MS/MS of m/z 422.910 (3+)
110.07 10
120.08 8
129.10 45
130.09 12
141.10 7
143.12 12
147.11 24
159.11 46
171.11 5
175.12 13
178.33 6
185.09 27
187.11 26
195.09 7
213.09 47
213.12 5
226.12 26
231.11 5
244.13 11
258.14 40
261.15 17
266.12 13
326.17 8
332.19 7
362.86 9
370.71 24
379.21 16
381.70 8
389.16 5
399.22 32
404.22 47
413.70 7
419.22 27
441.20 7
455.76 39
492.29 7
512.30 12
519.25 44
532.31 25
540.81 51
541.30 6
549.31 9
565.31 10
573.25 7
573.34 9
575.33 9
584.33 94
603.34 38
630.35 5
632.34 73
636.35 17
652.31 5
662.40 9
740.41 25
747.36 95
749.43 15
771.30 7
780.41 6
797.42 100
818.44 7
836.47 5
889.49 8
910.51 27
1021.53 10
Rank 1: VSGLIGHAISANK (secure)
Chemical formula: C55H95N17O17
Theoretical neutral mass: 1265.7092 Da
Explained intensity: 59%
Backbone bonds with an ion: 12 of 12
Identified fragments:
* 147.11 = y1
* 261.15 = y2
* 332.19 = y3
* 419.22 = y4
* 532.31 = y5
* 603.34 = y6
* 740.41 = y7
* 370.71 = y7++
* 797.42 = y8
* 399.22 = y8++
* 910.51 = y9
* 455.76 = y9++
* 512.30 = y10++
* 540.81 = y11++
* 584.33 = y12++
* 187.11 = b2
* 244.13 = b3
* 129.10 = y1-H2O
* 130.09 = y1-NH3
* 258.14 = y5-NH3++
* 226.12 = b3-H2O
* 159.11 = a2
* 143.12 = internal GL-CO
* 171.11 = internal GL
* 195.09 = internal GH
* 266.12 = internal GHA
* 379.21 = internal IGHA
* 110.07 = H immonium

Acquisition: The study's record names Yarrowia lipolytica and Rhodotorula toruloides. Conditions of this sample: strain: IFO0880; material: cells; method: label-free data-dependent acquisition, Orbitrap Fusion Lumos. Protease for the digest: trypsin. Fragmentation was carried out by HCD.